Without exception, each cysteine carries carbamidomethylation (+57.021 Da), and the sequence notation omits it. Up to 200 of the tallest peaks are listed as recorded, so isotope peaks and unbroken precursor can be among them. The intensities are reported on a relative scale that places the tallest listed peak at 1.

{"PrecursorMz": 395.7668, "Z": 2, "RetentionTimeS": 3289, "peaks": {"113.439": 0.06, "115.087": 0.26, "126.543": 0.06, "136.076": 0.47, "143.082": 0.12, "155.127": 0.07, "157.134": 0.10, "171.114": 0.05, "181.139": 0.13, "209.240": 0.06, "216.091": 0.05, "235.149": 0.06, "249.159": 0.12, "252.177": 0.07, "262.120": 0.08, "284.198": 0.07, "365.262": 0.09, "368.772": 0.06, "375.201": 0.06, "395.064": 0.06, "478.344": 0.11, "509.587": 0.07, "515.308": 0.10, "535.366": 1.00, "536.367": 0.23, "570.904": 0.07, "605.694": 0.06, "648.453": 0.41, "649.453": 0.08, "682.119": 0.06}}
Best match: AAIGLLAR(+6.02)
Confidence: 0.99
PTMs: a heavy SILAC label on R8; Monoisotopic mass: 789.5168 Da; Explained intensity: 62%; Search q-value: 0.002; Species: Homo sapiens; Residues whose order the peaks leave open: none
Fragment annotation: 115.09 a2, 143.08 b2, 171.11 internal-IG, 181.14 y1, 235.15 y2-NH3, 252.18 y2, 284.20 internal-IGL, 365.26 y3, 478.34 y4, 535.37 y5, 536.37 y5 isotope, 648.45 y6, 649.45 y6 isotope

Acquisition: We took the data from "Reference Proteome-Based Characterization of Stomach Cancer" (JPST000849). The sample is from Homo sapiens. The sample: strain: SNU-5; material: cells; health: stomach cancer; fraction: fraction 7. Proteins were digested with trypsin. The peptide ions were fragmented by HCD; the mass spectrometer was Q Exactive.